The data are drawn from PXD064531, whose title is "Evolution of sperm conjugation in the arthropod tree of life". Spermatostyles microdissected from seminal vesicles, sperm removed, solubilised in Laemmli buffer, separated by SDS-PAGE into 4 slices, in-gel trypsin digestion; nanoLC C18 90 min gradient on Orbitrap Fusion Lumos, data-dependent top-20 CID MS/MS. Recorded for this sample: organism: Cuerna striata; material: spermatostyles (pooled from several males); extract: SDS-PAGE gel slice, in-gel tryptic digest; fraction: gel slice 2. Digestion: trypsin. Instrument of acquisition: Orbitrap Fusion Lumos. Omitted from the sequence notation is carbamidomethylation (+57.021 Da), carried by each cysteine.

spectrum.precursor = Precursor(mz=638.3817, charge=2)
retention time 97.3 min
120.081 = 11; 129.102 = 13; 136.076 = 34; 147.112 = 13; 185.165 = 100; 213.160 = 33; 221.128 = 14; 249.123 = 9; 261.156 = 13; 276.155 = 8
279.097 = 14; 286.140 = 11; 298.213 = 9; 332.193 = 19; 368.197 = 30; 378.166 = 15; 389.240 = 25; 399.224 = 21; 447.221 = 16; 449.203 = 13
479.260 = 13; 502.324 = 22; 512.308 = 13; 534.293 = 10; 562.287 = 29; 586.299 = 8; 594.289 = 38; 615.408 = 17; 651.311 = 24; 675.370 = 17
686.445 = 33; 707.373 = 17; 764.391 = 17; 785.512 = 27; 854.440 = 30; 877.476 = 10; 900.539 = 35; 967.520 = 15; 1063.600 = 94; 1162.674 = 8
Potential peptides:
- LVYDVALILEK (confident)
Modifications: none | Formula: C61H102N12O17 | Precursor mass error: +0.2 ppm | Matched intensity: 61% | Cleavages seen: 10 of 10 | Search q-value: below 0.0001 | Observed mass: 1274.749 Da
Peak assignments: 147.112 (y1); 276.155 (y2); 389.240 (y3); 502.324 (y4); 615.408 (y5); 686.445 (y6); 785.512 (y7); 900.539 (y8); 1063.600 (y9); 1162.674 (y10); 213.160 (b2); 129.102 (y1-H2O); 185.165 (a2); 279.097 (internal YD); 286.140 (internal DVA); 298.213 (internal ALI); 378.166 (internal VYD); 399.224 (internal DVAL); 449.203 (internal YDVA); 136.076 (imm(Y))